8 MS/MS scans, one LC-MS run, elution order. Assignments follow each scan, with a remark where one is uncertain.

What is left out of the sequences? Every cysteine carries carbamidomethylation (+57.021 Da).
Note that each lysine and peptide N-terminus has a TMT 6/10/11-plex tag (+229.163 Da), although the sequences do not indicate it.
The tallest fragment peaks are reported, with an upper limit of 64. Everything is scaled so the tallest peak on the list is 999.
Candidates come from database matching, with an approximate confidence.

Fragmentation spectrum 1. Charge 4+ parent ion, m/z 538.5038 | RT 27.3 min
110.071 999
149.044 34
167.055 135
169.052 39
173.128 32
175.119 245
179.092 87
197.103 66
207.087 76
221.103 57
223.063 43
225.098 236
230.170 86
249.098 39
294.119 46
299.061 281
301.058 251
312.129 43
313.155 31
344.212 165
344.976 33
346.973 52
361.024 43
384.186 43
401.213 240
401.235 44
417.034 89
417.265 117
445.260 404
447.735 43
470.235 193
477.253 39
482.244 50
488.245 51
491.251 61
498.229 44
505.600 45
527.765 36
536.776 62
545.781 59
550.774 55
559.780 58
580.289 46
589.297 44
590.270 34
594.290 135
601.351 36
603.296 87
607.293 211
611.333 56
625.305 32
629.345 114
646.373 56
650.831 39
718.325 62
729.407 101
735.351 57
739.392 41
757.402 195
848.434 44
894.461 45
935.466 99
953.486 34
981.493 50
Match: NTPSQHSHSIQHS(ph)PER, medium, 75%; or NTPSQHSHS(ph)IQHSPER, very low, 20%
The site of the modification is ambiguous.
Protein: Bcl-2-associated transcription factor 1 (BCLAF1, Q9NYF8)
Position in protein: 256-271
Neutral mass: 2149.986 Da
Peaks accounted for (first sequence):
110.071 999 immonium H
149.044 34 n/a
167.055 135 n/a
169.052 39 n/a
173.128 32 n/a
175.119 245 y1
179.092 87 n/a
197.103 66 internal-HS-28
207.087 76 internal-HS-18
221.103 57 n/a
223.063 43 n/a
225.098 236 internal-HS
230.170 86 intact tag
249.098 39 n/a
294.119 46 internal-SHS-18
299.061 281 n/a
301.058 251 n/a
312.129 43 internal-SHS
313.155 31 n/a
344.212 165 b1
344.976 33 n/a
346.973 52 n/a
361.024 43 n/a
384.186 43 y3-17
401.213 240 y3
401.235 44 n/a
417.034 89 n/a
417.265 117 a2
445.260 404 b2
447.735 43 b6^2
470.235 193 y4-98
477.253 39 n/a
482.244 50 b7-18^2
488.245 51 n/a
491.251 61 b7^2
498.229 44 n/a
505.600 45 n/a
527.765 36 n/a
536.776 62 n/a
545.781 59 n/a
550.774 55 b8-18^2
559.780 58 b8^2
580.289 46 n/a
589.297 44 n/a
590.270 34 n/a
594.290 135 b9-18^2
601.351 36 a4
603.296 87 b9^2
607.293 211 y5-98
611.333 56 b4-18
625.305 32 n/a
629.345 114 b4
646.373 56 n/a
650.831 39 b10-18^2
718.325 62 n/a
729.407 101 a5
735.351 57 y6-98
739.392 41 b5-18
757.402 195 b5
848.434 44 y7-98
894.461 45 b6
935.466 99 y8-98
953.486 34 n/a
981.493 50 b7

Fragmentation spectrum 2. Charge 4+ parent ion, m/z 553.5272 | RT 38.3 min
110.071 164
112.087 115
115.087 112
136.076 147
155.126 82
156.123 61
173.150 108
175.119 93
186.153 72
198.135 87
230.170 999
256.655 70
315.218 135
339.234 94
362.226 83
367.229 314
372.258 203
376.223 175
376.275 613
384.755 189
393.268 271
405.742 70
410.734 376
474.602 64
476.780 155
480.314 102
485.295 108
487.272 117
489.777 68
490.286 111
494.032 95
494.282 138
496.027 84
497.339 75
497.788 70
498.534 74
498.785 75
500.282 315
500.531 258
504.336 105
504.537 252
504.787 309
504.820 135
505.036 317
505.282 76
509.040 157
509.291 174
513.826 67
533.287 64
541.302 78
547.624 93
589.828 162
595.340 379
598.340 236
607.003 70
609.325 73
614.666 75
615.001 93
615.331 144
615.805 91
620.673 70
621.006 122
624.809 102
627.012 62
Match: HLDRS(ph)PES(ph)DRPRK, high, 99%
Mods: phosphorylation on S5 and phosphorylation on S8
Intensity explained: 43%
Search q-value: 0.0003
Protein: RNA-binding protein 15 (RBM15, Q96T37)
Position in protein: 652-664
Neutral mass: 2210.080 Da
Peaks accounted for:
110.071 164 immonium H
112.087 115 immonium R-17
115.087 112 n/a
136.076 147 n/a
155.126 82 n/a
156.123 61 n/a
173.150 108 n/a
175.119 93 n/a
186.153 72 n/a
198.135 87 n/a
230.170 999 intact tag
256.655 70 n/a
315.218 135 y3^2
339.234 94 a1
362.226 83 n/a
367.229 314 b1
372.258 203 n/a
376.223 175 b4^2
376.275 613 y1
384.755 189 y4-17^2
393.268 271 y4^2
405.742 70 n/a
410.734 376 b5-98^2
474.602 64 n/a
476.780 155 n/a
480.314 102 b2
485.295 108 y6-98^2
487.272 117 n/a
489.777 68 n/a
490.286 111 n/a
494.032 95 n/a
494.282 138 n/a
496.027 84 n/a
497.339 75 n/a
497.788 70 n/a
498.534 74 n/a
498.785 75 n/a
500.282 315 n/a
500.531 258 n/a
504.336 105 n/a
504.537 252 n/a
504.787 309 n/a
504.820 135 n/a
505.036 317 n/a
505.282 76 n/a
509.040 157 n/a
509.291 174 n/a
513.826 67 n/a
533.287 64 n/a
541.302 78 n/a
547.624 93 n/a
589.828 162 n/a
595.340 379 b3
598.340 236 y8-98^2
607.003 70 n/a
609.325 73 n/a
614.666 75 n/a
615.001 93 n/a
615.331 144 n/a
615.805 91 n/a
620.673 70 n/a
621.006 122 n/a
624.809 102 n/a
627.012 62 n/a

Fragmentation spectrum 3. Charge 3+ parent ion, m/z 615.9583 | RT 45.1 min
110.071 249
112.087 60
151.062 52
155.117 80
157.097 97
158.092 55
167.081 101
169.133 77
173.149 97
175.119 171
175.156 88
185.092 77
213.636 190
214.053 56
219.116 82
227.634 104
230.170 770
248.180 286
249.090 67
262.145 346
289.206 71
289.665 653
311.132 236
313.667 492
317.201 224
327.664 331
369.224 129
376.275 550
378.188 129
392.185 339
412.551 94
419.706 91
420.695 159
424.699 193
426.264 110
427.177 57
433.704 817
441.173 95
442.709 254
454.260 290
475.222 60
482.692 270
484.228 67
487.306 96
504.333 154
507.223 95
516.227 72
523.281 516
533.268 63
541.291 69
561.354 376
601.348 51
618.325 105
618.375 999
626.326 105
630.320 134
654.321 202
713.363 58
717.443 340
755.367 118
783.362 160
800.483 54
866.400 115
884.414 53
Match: SHS(ph)METM(ox)VGGQK, high, 99%
Mods: phosphorylation on S3 and oxidation on M7
Intensity explained: 59%
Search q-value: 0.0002
Protein: Rap1 GTPase-activating protein 2 (RAP1GAP2, Q684P5)
Position in protein: 505-516
Neutral mass: 1844.853 Da
Peaks accounted for:
110.071 249 immonium H
112.087 60 n/a
151.062 52 n/a
155.117 80 n/a
157.097 97 internal-VG
158.092 55 n/a
167.081 101 n/a
169.133 77 n/a
173.149 97 n/a
175.119 171 n/a
175.156 88 n/a
185.092 77 n/a
213.636 190 n/a
214.053 56 n/a
219.116 82 n/a
227.634 104 b2^2
230.170 770 intact tag
248.180 286 n/a
249.090 67 internal-TM(ox)
262.145 346 b3-98^2
289.206 71 a1
289.665 653 n/a
311.132 236 b3^2
313.667 492 n/a
317.201 224 b1
327.664 331 b4-98^2
369.224 129 n/a
376.275 550 y1
378.188 129 n/a
392.185 339 b5-98^2
412.551 94 n/a
419.706 91 n/a
420.695 159 n/a
424.699 193 n/a
426.264 110 a2
427.177 57 n/a
433.704 817 n/a
441.173 95 b5^2
442.709 254 b6-98^2
454.260 290 b2
475.222 60 n/a
482.692 270 b6-18^2
484.228 67 n/a
487.306 96 y2-17
504.333 154 y2
507.223 95 n/a
516.227 72 b7-98^2
523.281 516 b3-98
533.268 63 n/a
541.291 69 n/a
561.354 376 y3
601.348 51 y4-17
618.325 105 n/a
618.375 999 y4
626.326 105 n/a
630.320 134 n/a
654.321 202 b4-98
713.363 58 n/a
717.443 340 y5
755.367 118 n/a
783.362 160 b5-98
800.483 54 y6-64
866.400 115 n/a
884.414 53 b6-98

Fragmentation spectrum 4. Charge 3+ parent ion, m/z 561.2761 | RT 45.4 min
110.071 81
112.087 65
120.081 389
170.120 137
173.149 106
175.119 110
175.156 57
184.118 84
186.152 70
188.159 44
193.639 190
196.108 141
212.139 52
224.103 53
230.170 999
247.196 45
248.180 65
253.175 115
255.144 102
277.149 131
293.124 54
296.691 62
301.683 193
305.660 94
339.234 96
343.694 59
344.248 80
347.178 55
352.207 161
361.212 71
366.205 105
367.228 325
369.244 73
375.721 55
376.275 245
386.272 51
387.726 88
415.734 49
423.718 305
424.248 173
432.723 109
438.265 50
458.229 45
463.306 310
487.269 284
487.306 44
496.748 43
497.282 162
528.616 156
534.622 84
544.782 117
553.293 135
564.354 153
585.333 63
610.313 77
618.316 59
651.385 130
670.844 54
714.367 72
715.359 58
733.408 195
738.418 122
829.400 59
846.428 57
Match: RFS(ph)EDSSTSK, high, 99%
Mods: phosphorylation on S3
Intensity explained: 43%
Protein: Protein NPAT (NPAT, Q14207)
Position in protein: 1294-1303
Neutral mass: 1680.806 Da
Peaks accounted for:
110.071 81 n/a
112.087 65 immonium R-17
120.081 389 immonium F
170.120 137 n/a
173.149 106 n/a
175.119 110 n/a
175.156 57 n/a
184.118 84 n/a
186.152 70 n/a
188.159 44 n/a
193.639 190 b1^2
196.108 141 n/a
212.139 52 n/a
224.103 53 n/a
230.170 999 intact tag
247.196 45 n/a
248.180 65 n/a
253.175 115 n/a
255.144 102 n/a
277.149 131 n/a
293.124 54 n/a
296.691 62 n/a
301.683 193 b3-98^2
305.660 94 n/a
339.234 96 n/a
343.694 59 n/a
344.248 80 n/a
347.178 55 n/a
352.207 161 n/a
361.212 71 n/a
366.205 105 b4-98^2
367.228 325 n/a
369.244 73 n/a
375.721 55 n/a
376.275 245 y1
386.272 51 b1
387.726 88 n/a
415.734 49 n/a
423.718 305 b5-98^2
424.248 173 n/a
432.723 109 n/a
438.265 50 n/a
458.229 45 n/a
463.306 310 y2
487.269 284 n/a
487.306 44 n/a
496.748 43 n/a
497.282 162 n/a
528.616 156 p-98^3
534.622 84 n/a
544.782 117 n/a
553.293 135 n/a
564.354 153 y3
585.333 63 n/a
610.313 77 n/a
618.316 59 n/a
651.385 130 y4
670.844 54 n/a
714.367 72 n/a
715.359 58 n/a
733.408 195 n/a
738.418 122 y5
829.400 59 n/a
846.428 57 b5-98

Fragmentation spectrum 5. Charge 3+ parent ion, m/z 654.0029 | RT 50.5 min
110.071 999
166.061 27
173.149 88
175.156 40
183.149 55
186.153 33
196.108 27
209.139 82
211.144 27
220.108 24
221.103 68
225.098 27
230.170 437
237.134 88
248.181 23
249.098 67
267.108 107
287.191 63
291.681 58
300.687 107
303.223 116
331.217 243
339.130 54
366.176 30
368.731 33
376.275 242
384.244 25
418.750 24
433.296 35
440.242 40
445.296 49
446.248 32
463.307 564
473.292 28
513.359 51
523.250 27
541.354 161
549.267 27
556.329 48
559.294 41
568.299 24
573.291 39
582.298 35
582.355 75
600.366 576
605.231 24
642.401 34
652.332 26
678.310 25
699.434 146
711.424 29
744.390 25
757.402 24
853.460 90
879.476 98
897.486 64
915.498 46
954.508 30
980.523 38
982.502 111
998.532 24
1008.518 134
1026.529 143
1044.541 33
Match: TPLTS(ph)ADEHVHSK, fairly high, 95%
Mods: phosphorylation on S5
Intensity explained: 75%
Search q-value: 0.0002
Protein: Centrosomal protein of 170 kDa (CEP170, Q5SW79)
Position in protein: 1055-1067
Neutral mass: 1958.987 Da
Peaks accounted for:
110.071 999 immonium H
166.061 27 n/a
173.149 88 n/a
175.156 40 n/a
183.149 55 internal-PL-28
186.153 33 n/a
196.108 27 n/a
209.139 82 internal-HV-28
211.144 27 internal-PL
220.108 24 n/a
221.103 68 n/a
225.098 27 internal-HS
230.170 437 intact tag
237.134 88 internal-HV
248.181 23 n/a
249.098 67 internal-EH-18
267.108 107 internal-EH
287.191 63 n/a
291.681 58 y3-18^2
300.687 107 y3^2
303.223 116 a1
331.217 243 b1
339.130 54 n/a
366.176 30 internal-EHV
368.731 33 n/a
376.275 242 y1
384.244 25 n/a
418.750 24 y5^2
433.296 35 n/a
440.242 40 n/a
445.296 49 y2-18
446.248 32 n/a
463.307 564 y2
473.292 28 n/a
513.359 51 a3
523.250 27 n/a
541.354 161 b3
549.267 27 n/a
556.329 48 n/a
559.294 41 n/a
568.299 24 n/a
573.291 39 n/a
582.298 35 b9-98^2
582.355 75 y3-18
600.366 576 y3
605.231 24 n/a
642.401 34 b4
652.332 26 n/a
678.310 25 n/a
699.434 146 y4
711.424 29 b5-98
744.390 25 n/a
757.402 24 n/a
853.460 90 n/a
879.476 98 n/a
897.486 64 b7-98
915.498 46 n/a
954.508 30 n/a
980.523 38 n/a
982.502 111 n/a
998.532 24 n/a
1008.518 134 n/a
1026.529 143 b8-98
1044.541 33 n/a

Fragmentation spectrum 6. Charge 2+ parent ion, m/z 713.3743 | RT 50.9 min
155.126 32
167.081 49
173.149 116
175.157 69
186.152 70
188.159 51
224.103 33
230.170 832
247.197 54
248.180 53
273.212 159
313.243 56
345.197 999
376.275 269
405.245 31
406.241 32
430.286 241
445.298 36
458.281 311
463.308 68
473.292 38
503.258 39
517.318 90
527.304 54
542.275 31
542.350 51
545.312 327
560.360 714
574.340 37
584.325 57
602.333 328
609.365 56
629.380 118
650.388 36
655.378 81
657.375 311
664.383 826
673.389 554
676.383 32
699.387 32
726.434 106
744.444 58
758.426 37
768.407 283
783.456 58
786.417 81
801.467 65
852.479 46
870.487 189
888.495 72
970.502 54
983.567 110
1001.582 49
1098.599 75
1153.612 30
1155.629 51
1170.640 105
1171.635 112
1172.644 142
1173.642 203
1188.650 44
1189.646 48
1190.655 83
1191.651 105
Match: DISGPS(ph)PSK, high, 99%
Mods: phosphorylation on S6
Intensity explained: 64%
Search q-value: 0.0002
Protein: Methylthioribulose-1-phosphate dehydratase (APIP, Q96GX9)
Position in protein: 82-90
Neutral mass: 1424.734 Da
Peaks accounted for:
155.126 32 n/a
167.081 49 n/a
173.149 116 n/a
175.157 69 n/a
186.152 70 n/a
188.159 51 n/a
224.103 33 n/a
230.170 832 intact tag
247.197 54 n/a
248.180 53 n/a
273.212 159 n/a
313.243 56 n/a
345.197 999 b1
376.275 269 y1
405.245 31 n/a
406.241 32 n/a
430.286 241 a2
445.298 36 y2-18
458.281 311 b2
463.308 68 y2
473.292 38 n/a
503.258 39 n/a
517.318 90 a3
527.304 54 b3-18
542.275 31 n/a
542.350 51 y3-18
545.312 327 b3
560.360 714 y3
574.340 37 a4
584.325 57 b4-18
602.333 328 b4
609.365 56 n/a
629.380 118 y4-98
650.388 36 n/a
655.378 81 n/a
657.375 311 n/a
664.383 826 p-98^2
673.389 554 n/a
676.383 32 n/a
699.387 32 b5
726.434 106 y5-98
744.444 58 n/a
758.426 37 n/a
768.407 283 b6-98
783.456 58 y6-98
786.417 81 n/a
801.467 65 n/a
852.479 46 n/a
870.487 189 y7-98
888.495 72 n/a
970.502 54 n/a
983.567 110 y8-98
1001.582 49 n/a
1098.599 75 n/a
1153.612 30 n/a
1155.629 51 n/a
1170.640 105 n/a
1171.635 112 n/a
1172.644 142 n/a
1173.642 203 n/a
1188.650 44 n/a
1189.646 48 n/a
1190.655 83 n/a
1191.651 105 n/a

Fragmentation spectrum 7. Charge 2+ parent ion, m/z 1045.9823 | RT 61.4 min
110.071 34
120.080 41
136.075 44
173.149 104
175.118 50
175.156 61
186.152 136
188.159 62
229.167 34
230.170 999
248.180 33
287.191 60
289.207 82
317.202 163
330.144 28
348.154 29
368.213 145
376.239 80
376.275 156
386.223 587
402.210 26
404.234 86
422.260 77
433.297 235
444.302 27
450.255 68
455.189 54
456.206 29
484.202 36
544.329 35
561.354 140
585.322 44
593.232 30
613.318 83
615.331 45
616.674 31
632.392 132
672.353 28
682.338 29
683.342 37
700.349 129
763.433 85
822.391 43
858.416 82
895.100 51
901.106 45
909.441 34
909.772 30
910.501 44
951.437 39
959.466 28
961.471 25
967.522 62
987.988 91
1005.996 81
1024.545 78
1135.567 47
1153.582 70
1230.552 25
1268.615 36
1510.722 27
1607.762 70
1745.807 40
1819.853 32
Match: SS(ph)PGGQDEGGFMAQGK, high, 99%
Mods: phosphorylation on S2
Intensity explained: 59%
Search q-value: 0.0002
Protein: Paxillin (PXN, P49023)
Position in protein: 302-317
Neutral mass: 2089.950 Da
Peaks accounted for:
110.071 34 n/a
120.080 41 immonium F
136.075 44 n/a
173.149 104 n/a
175.118 50 n/a
175.156 61 n/a
186.152 136 n/a
188.159 62 n/a
229.167 34 n/a
230.170 999 intact tag
248.180 33 n/a
287.191 60 n/a
289.207 82 a1
317.202 163 b1
330.144 28 n/a
348.154 29 n/a
368.213 145 n/a
376.239 80 n/a
376.275 156 y1
386.223 587 b2-98
402.210 26 n/a
404.234 86 n/a
422.260 77 n/a
433.297 235 y2
444.302 27 n/a
450.255 68 n/a
455.189 54 internal-PGGQD
456.206 29 a2
484.202 36 b2
544.329 35 y3-17
561.354 140 y3
585.322 44 n/a
593.232 30 n/a
613.318 83 n/a
615.331 45 n/a
616.674 31 n/a
632.392 132 y4
672.353 28 n/a
682.338 29 n/a
683.342 37 n/a
700.349 129 n/a
763.433 85 y5
822.391 43 n/a
858.416 82 n/a
895.100 51 n/a
901.106 45 n/a
909.441 34 n/a
909.772 30 n/a
910.501 44 y6
951.437 39 n/a
959.466 28 n/a
961.471 25 n/a
967.522 62 y7
987.988 91 n/a
1005.996 81 n/a
1024.545 78 y8
1135.567 47 y9-18
1153.582 70 y9
1230.552 25 b11-98
1268.615 36 y10
1510.722 27 y13
1607.762 70 y14
1745.807 40 n/a
1819.853 32 n/a

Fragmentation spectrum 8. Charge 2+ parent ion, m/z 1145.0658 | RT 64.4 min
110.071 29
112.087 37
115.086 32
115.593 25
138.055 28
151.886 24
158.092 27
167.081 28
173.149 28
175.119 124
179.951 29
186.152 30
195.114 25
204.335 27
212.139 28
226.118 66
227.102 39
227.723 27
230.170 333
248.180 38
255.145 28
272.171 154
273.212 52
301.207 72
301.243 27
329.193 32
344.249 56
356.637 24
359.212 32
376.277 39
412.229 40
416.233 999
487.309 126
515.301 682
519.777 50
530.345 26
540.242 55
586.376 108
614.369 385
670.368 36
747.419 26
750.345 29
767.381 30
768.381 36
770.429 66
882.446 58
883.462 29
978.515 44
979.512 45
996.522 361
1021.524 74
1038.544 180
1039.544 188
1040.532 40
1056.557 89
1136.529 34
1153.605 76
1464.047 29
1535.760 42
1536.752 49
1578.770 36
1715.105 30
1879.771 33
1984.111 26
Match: ADVVPQQADPEFPRAS(ph)PR, fairly high, 90%
Mods: phosphorylation on S16
Intensity explained: 68%
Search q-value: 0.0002
Protein: Calmodulin-regulated spectrin-associated protein 1 (CAMSAP1, Q5T5Y3)
Position in protein: 548-565
Neutral mass: 2288.117 Da
Peaks accounted for:
110.071 29 n/a
112.087 37 immonium R-17
115.086 32 n/a
115.593 25 n/a
138.055 28 n/a
151.886 24 n/a
158.092 27 y1-17
167.081 28 n/a
173.149 28 n/a
175.119 124 y1
179.951 29 n/a
186.152 30 n/a
195.114 25 n/a
204.335 27 n/a
212.139 28 n/a
226.118 66 internal-PQ
227.102 39 internal-PE
227.723 27 n/a
230.170 333 intact tag
248.180 38 n/a
255.145 28 y2-17
272.171 154 y2
273.212 52 a1
301.207 72 b1
301.243 27 n/a
329.193 32 n/a
344.249 56 n/a
356.637 24 n/a
359.212 32 n/a
376.277 39 n/a
412.229 40 y4-98
416.233 999 b2
487.309 126 a3
515.301 682 b3
519.777 50 y9-98^2
530.345 26 n/a
540.242 55 internal-PQQAD
586.376 108 a4
614.369 385 b4
670.368 36 n/a
747.419 26 n/a
750.345 29 n/a
767.381 30 n/a
768.381 36 n/a
770.429 66 n/a
882.446 58 n/a
883.462 29 n/a
978.515 44 n/a
979.512 45 n/a
996.522 361 n/a
1021.524 74 n/a
1038.544 180 y9-98
1039.544 188 y9-98 isotope
1040.532 40 n/a
1056.557 89 n/a
1136.529 34 y9
1153.605 76 b9
1464.047 29 n/a
1535.760 42 n/a
1536.752 49 n/a
1578.770 36 n/a
1715.105 30 n/a
1879.771 33 n/a
1984.111 26 n/a

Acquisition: The sample was prepared from Homo sapiens. Experimental condition: material: biliary tract cancer cells; strain: KKU-100; time: 15 min; extract: Fe(III)-IMAC phosphopeptide enrichment. Protease: trypsin. Data were collected on Q Exactive.